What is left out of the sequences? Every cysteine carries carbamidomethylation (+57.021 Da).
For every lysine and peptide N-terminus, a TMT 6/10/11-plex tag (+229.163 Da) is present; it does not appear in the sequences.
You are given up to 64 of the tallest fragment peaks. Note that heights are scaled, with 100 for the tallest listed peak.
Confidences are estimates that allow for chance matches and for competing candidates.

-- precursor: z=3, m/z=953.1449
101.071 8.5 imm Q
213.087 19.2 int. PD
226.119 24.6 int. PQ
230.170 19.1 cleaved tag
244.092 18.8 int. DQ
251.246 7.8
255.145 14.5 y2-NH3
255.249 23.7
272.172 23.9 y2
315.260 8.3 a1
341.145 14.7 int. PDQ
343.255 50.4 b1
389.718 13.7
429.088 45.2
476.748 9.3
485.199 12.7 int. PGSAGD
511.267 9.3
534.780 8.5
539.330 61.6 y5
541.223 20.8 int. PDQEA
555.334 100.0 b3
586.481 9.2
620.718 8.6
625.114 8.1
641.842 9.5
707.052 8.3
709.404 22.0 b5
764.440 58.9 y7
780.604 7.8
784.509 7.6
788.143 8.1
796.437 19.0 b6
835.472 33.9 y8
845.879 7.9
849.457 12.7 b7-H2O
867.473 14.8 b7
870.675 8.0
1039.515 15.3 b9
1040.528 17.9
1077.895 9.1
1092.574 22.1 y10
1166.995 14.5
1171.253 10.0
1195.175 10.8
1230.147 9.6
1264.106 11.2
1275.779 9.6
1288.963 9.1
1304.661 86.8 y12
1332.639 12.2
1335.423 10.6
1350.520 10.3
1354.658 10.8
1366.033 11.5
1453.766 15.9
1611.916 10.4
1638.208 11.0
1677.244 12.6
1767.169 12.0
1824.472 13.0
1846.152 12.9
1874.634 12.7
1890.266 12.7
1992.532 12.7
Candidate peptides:
1. LPDPGSAGDQADSLPDQEAPQPGLPR: 0.90
Mods: only the fixed ones
Chemical formula: C119[13C]4H194N33[15N]O44
Calculated monoisotopic mass: 2856.4093 Da
Explained intensity: 59%
Bonds covered: 12 of 25
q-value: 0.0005
Neutral mass: 2856.413 Da
Residues the ladder does not order: P2-D3, P4-G5, G8-D9, Q10-L14, P15-D16, Q17-E18, P20-Q21, P22-L24, P25-R26

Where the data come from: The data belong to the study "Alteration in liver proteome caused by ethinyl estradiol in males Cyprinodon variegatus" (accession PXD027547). The sample was obtained from Cyprinodon variegatus. Sample conditions: run type: fraction series; material: liver; sex: male; TMT mix: 5 ethinyl estradiol 100 ng/L pools and 5 solvent control (DMSO) pools; time: 7 days exposure. Enzyme: trypsin. The instrument was LTQ Orbitrap Elite.